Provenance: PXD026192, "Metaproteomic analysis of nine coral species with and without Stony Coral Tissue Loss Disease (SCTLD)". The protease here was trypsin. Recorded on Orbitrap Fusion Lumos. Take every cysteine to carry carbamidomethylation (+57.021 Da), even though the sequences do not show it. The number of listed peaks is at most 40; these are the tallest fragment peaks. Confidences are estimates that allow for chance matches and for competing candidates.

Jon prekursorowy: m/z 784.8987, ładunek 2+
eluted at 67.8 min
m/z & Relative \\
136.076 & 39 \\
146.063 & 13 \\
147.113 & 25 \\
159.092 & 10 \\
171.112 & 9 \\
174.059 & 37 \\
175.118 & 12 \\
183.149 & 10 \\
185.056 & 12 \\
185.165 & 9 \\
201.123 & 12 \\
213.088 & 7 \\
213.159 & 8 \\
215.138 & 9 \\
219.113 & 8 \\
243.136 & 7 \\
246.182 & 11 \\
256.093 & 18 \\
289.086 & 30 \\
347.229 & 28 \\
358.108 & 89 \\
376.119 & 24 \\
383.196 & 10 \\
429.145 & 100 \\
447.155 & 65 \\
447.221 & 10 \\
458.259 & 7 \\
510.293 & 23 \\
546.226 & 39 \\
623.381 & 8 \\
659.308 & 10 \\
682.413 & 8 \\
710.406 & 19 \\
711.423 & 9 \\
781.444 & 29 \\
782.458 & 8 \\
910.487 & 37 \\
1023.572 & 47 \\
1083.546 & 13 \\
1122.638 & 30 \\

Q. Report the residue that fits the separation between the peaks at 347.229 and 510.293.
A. Delta = 163.064; match: tyrosine (Y) (residue mass 163.063).

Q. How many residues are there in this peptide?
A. Length: 14 residues.

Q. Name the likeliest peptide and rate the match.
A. {"[Acetyl]-MDSAVLEASLYTVK": 0.99}

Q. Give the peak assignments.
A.
136.076,immonium Y
146.063,a1
147.113,y1
171.112,int. AV
174.059,b1
185.165,int. VL-CO
201.123,int. SL
213.159,int. VL
215.138,int. LE-CO
243.136,int. LE
246.182,y2
289.086,b2
347.229,y3
358.108,b3-H2O
376.119,b3
429.145,b4-H2O
447.155,b4
510.293,y4
546.226,b5
623.381,y5
659.308,b6
710.406,y6
781.444,y7
910.487,y8
1023.572,y9
1122.638,y10

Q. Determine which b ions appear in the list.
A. b1, b2, b3, b4, b5 and b6.

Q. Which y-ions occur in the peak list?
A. y1, y2, y3, y4, y5, y6, y7, y8, y9 and y10.

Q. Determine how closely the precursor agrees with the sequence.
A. The deviation from the calculated m/z of 784.8975 is +1.6 ppm.